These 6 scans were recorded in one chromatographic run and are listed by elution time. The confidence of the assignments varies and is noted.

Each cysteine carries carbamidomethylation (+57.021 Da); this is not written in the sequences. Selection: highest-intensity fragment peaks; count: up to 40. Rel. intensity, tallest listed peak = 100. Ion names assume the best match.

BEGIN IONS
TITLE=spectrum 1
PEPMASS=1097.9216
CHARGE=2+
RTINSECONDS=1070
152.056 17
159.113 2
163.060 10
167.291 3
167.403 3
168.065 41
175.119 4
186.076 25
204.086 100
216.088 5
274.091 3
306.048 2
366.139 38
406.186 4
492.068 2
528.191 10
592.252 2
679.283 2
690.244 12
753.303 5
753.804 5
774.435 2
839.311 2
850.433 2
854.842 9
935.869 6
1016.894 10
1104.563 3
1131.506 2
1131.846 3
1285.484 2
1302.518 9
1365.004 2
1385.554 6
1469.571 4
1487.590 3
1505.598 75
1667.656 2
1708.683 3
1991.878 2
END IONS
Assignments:
  159.113 a2
  168.065 HexNAc-2H2O
  175.119 y1
  186.076 HexNAc-H2O
  204.086 HexNAc
  366.139 HexHexNAc
  406.186 y3
  528.191 Hex2HexNAc
  592.252 y5
  679.283 y6
  753.303 Y1^2
  753.804 Y1^2+i
  839.311 y7
  854.842 Y2^2
  935.869 Y3^2
  1016.894 Y4^2
  1302.518 Y0
  1505.598 Y1
  1708.683 Y2
Shortlist:
1. SVYNCSGEACR carrying about 892 Da of N-glycan of unsettled composition, probability 90%
Neutral mass: 2193.829 Da

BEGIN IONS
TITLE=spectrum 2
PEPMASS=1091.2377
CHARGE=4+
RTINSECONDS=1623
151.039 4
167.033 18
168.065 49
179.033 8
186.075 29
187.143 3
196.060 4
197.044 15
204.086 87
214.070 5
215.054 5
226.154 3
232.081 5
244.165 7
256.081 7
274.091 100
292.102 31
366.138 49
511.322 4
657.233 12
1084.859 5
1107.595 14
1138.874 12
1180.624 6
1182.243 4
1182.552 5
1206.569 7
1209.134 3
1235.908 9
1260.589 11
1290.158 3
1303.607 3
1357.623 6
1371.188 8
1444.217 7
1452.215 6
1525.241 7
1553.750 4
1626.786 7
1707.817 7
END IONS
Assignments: -
Shortlist: no confident match
Neutral mass: 4360.922 Da

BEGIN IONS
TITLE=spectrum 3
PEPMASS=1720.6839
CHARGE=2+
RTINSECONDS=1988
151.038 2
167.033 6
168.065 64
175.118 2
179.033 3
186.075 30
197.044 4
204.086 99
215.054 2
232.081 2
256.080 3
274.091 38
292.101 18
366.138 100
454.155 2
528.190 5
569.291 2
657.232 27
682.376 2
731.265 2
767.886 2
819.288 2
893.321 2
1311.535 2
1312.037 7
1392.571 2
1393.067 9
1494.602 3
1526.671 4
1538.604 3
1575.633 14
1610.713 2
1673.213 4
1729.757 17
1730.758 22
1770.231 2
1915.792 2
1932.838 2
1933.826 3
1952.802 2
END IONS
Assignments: -
Shortlist: unidentified
Neutral mass: 3439.353 Da

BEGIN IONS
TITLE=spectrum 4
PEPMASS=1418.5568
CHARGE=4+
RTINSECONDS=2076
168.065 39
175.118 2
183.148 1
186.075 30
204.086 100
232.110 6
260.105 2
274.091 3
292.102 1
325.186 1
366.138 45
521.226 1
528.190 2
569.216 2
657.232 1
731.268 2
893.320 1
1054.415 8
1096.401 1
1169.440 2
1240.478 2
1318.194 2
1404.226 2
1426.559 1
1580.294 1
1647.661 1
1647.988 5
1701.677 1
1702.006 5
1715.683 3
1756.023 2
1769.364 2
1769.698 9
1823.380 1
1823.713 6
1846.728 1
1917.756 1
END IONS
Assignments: -
Shortlist: no reliable match
Neutral mass: 5670.198 Da

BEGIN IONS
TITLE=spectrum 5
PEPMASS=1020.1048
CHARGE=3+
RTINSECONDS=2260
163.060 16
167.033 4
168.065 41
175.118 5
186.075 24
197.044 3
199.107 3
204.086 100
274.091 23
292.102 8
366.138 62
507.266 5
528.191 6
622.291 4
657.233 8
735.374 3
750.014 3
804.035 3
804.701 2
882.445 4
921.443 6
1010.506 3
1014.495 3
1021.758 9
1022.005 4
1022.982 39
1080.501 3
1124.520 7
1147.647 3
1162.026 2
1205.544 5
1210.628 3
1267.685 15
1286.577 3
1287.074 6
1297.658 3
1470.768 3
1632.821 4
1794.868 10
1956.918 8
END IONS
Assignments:
  168.065 HexNAc-2H2O
  175.118 y1
  186.075 HexNAc-H2O
  199.107 b2
  204.086 HexNAc
  366.138 HexHexNAc
  507.266 y4
  528.191 Hex2HexNAc
  622.291 y5
  735.374 y6
  750.014 Y2^3
  804.035 Y3^3
  882.445 y7
  921.443 Y0^2
  1010.506 y8
  1022.982 Y1^2
  1124.520 Y2^2
  1205.544 Y3^2
  1210.628 y10
  1286.577 Y4^2
  1287.074 Y4^2+i
  1297.658 y11
Shortlist:
1. TPMTNSSIQFLDNAFR plus an N-glycan near 1216 Da; its composition is open, probability 90%
Neutral mass: 3057.293 Da

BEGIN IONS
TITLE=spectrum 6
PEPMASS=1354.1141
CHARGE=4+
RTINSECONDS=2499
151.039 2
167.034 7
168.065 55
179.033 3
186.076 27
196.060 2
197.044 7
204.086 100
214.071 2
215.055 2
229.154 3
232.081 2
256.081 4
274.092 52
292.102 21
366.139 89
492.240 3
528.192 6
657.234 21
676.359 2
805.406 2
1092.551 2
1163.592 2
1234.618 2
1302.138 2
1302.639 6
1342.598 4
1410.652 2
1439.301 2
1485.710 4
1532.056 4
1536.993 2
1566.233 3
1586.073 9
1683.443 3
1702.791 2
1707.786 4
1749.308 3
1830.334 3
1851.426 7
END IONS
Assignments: -
Shortlist: no peptide assigned
Neutral mass: 5412.427 Da

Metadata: Digested with trypsin. Ion dissociation was performed by HCD.